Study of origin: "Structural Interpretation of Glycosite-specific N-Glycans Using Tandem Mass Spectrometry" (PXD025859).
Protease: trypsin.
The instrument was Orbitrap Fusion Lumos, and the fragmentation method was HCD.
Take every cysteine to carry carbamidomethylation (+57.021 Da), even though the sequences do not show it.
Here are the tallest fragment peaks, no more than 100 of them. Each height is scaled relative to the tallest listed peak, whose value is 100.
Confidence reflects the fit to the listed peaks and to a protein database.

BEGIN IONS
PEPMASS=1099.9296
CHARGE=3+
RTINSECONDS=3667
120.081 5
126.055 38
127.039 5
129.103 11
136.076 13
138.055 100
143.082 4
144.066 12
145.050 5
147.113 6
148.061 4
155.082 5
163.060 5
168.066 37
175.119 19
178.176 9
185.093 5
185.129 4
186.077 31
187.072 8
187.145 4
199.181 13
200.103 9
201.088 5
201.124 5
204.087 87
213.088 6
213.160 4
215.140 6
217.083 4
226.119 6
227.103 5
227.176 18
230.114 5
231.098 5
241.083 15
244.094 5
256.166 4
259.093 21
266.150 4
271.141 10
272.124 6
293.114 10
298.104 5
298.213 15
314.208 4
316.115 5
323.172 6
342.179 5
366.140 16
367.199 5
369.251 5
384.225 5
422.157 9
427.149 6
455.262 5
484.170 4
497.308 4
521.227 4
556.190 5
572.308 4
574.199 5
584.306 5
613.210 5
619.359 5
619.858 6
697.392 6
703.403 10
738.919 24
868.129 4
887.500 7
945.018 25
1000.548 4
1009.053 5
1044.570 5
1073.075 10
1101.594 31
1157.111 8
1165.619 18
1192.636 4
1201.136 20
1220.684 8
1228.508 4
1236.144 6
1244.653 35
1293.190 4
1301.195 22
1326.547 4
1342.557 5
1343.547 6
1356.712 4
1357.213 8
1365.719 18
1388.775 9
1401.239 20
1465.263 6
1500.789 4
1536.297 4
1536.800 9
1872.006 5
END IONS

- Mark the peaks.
  175.119 is y1 | 887.500 is y8 | 619.359 is y11²⁺ | 703.403 is y13²⁺ | 738.919 is y14²⁺ | 945.018 is y18²⁺ | 1009.053 is y19²⁺ | 1044.570 is y20²⁺ | 1073.075 is y21²⁺ | 1101.594 is y22²⁺ | 1165.619 is y23²⁺ | 1201.136 is y24²⁺ | 1244.653 is y25²⁺ | 1301.195 is y26²⁺ | 1365.719 is y27²⁺ | 1401.239 is y28²⁺ | 1465.263 is y29²⁺ | 1500.789 is y30²⁺ | 1536.297 is y31²⁺ | 227.176 is b2 | 298.213 is b3 | 369.251 is b4 | 497.308 is b5 | 697.392 is b7 | 1220.684 is y11-NH3 | 1388.775 is y13-NH3 | 1872.006 is y18-NH3 | 1000.548 is y19-NH3²⁺ | 1157.111 is y23-NH3²⁺ | 1236.144 is y25-NH3²⁺ | 1356.712 is y27-H2O²⁺ | 1357.213 is y27-NH3²⁺ | 1192.636 is b13-H2O | 199.181 is a2 | 256.166 is int(LAA) | 266.150 is int(PAP) | 271.141 is int(AAQ) | 342.179 is int(AAQA) | 384.225 is int(LAAQ) | 619.858 is y11²⁺+i | 1536.800 is y31²⁺+i

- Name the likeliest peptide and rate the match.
  ILAAQAQ(deam)LSAQGGAQPSVEAPAPPRPTATQLTR
Estimated confidence: 0.99

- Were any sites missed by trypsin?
  No site was missed.